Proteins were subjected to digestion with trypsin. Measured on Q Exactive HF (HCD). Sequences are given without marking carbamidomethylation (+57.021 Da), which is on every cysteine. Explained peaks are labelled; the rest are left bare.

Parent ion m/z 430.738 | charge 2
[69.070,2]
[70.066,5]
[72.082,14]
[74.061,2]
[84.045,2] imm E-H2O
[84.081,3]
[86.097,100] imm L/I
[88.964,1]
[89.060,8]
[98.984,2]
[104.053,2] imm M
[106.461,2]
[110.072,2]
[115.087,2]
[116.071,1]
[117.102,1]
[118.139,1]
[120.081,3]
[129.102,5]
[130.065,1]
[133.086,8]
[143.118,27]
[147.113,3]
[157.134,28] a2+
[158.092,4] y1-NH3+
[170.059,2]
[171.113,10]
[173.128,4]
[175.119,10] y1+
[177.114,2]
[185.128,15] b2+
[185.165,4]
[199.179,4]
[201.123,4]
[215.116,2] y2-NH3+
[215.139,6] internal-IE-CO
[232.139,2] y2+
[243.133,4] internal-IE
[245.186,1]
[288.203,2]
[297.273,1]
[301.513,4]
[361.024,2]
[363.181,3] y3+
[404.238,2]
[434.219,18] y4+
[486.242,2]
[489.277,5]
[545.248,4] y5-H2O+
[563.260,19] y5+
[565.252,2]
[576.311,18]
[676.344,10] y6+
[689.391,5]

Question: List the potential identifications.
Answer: ALIEAMGR - very high

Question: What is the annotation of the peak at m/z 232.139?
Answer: The peak at m/z 232.139 comes from y2+, that is, the last 2 residues (GR), charge 1+.